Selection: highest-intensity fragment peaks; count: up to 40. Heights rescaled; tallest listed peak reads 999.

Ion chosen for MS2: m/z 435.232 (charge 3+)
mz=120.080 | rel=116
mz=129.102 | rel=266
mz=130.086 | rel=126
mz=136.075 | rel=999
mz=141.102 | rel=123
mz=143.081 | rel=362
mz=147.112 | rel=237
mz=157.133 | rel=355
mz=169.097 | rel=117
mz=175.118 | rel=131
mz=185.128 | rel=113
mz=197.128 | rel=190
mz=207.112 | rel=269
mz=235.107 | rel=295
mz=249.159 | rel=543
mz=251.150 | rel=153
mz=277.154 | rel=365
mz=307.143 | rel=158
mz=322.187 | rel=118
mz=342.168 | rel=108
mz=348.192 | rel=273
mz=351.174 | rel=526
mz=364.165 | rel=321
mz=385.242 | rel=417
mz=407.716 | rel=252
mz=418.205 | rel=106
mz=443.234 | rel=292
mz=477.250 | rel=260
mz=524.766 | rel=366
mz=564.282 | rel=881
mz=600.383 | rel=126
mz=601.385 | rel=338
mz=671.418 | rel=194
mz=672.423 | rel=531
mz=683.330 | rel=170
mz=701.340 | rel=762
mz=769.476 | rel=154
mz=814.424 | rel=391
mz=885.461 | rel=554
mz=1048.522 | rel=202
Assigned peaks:
147.11,y1 +K
307.14,y2 +C(cam)
364.17,y3 +G
477.25,y4 +L
564.28,y5 +S
701.34,y6 +H
351.17,y6++
814.42,y7 +L
407.72,y7++
885.46,y8 +A
443.23,y8++
1048.52,y9 +Y
524.77,y9++
143.08,b2 +AA
129.10,y1-H2O
130.09,y1-NH3
683.33,y6-H2O
342.17,y6-H2O++
157.13,int AL-CO
185.13,int AL
207.11,int YA-CO
235.11,int YA
249.16,int LY-CO
251.15,int LH
277.15,int LY
322.19,int ALH
348.19,int ALY
136.08,immonium Y
Suggested sequence: AALYALHSLGC(cam)K (secure)
Modified residues: carbamidomethylation on C11
Elemental formula: C58H94N16O16S
Calculated mass: 1302.6754 Da
Bonds covered: 10 of 11
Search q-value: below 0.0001
Measured neutral mass: 1302.674 Da

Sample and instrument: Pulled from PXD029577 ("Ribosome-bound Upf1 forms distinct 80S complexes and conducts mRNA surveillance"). The biological source of the sample is Saccharomyces cerevisiae. The sample: method: Orbitrap Fusion Lumos, C-terminal FLAG tag dataset. Proteolysis: trypsin.